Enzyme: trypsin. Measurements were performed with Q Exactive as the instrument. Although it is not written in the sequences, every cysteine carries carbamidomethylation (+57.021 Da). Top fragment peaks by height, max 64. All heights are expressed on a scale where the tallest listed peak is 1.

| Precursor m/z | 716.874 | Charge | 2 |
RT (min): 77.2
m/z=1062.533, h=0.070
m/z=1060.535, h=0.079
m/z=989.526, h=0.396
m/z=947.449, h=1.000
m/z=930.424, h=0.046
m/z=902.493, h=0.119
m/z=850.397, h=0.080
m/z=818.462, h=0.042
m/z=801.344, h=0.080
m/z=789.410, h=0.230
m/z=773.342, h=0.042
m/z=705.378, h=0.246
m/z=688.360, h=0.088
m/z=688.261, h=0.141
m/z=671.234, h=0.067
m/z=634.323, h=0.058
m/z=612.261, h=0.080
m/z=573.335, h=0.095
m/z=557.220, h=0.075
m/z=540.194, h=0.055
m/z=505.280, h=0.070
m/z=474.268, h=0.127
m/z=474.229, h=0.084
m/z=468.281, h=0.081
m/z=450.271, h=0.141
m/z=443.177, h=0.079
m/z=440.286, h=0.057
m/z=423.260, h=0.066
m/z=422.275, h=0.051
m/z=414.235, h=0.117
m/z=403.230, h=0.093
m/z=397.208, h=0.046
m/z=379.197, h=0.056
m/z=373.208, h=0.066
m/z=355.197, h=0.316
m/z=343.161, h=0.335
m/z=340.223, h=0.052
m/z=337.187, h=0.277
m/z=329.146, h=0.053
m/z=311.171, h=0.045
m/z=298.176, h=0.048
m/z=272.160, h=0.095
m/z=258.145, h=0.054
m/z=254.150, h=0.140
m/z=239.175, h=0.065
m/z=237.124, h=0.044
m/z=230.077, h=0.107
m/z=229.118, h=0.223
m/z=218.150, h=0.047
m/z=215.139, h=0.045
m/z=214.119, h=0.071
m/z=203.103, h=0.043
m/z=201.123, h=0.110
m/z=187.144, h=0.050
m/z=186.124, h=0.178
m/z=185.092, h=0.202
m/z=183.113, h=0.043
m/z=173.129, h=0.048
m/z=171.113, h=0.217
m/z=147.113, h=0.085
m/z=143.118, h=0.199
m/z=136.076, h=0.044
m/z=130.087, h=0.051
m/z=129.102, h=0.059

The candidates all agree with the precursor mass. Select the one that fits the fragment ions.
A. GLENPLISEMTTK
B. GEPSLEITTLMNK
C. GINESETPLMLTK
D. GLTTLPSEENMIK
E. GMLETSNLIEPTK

GLTTLPSEENMIK, choice D. How many b and y ions does each candidate match? 3 for A, 3 for B, 3 for C, 11 for D and 2 for E.

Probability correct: 99%
Fragment annotation: y1 +K (147.11) | y4 +NMI (505.28) | y5 +E (634.32) | y7 +SE (850.40) | y8 +P (947.45) | y8^2 (474.23) | y9 +L (1060.54) | y12^2 +LTT (688.36) | b2 +GL (171.11) | b3 +T (272.16) | b4 +T (373.21) | y1-H2O (129.10) | y1-NH3 (130.09) | y8-NH3 (930.42) | b3-H2O (254.15) | b4-H2O (355.20) | b5-H2O (468.28) | a2 (143.12) | int(LPS) (298.18) | int(PSEE) (443.18) | int(PSEEN) (557.22) | int(PSEENM) (688.26)